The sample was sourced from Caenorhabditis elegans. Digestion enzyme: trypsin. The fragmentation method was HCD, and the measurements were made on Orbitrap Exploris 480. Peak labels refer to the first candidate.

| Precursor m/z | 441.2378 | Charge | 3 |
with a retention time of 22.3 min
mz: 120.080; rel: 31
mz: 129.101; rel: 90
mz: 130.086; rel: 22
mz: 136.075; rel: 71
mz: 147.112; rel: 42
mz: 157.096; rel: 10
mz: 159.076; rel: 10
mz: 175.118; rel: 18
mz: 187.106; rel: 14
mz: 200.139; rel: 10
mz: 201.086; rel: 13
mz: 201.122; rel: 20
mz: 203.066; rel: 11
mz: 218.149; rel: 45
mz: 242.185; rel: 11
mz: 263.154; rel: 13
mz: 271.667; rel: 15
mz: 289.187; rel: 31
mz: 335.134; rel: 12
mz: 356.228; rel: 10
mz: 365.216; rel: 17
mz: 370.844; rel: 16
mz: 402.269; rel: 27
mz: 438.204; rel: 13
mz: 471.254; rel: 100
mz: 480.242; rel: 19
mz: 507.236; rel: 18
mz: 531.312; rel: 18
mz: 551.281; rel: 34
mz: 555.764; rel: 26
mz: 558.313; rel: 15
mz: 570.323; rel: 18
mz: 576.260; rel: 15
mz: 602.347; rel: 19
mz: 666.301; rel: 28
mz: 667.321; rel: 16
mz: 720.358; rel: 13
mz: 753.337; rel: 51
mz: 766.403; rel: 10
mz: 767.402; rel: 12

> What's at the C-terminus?
Lysine, written K.

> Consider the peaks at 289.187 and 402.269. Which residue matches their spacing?
Difference 113.082, in line with leucine or isoleucine (L/I) (residue mass 113.084).

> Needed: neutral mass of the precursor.
Neutral mass: 1320.692 Da; formula: (m/z − 1.00728) × 3.

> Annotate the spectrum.
y1-H2O at 129.101, imm Y at 136.075, y2 at 218.149, y1 at 147.112, y3 at 289.187, y4 at 402.269, y1-NH3 at 130.086, y2-NH3 at 201.122, y6 at 602.347, y5 at 531.312, b6 at 720.358, b2 at 242.185, y2-H2O at 200.139

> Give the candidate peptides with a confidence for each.
LKAEYDAEIAAK (confidence 0.99)

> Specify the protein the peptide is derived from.
Threonine--tRNA ligase, cytoplasmic (tars-1, P52709), residues 66 to 77.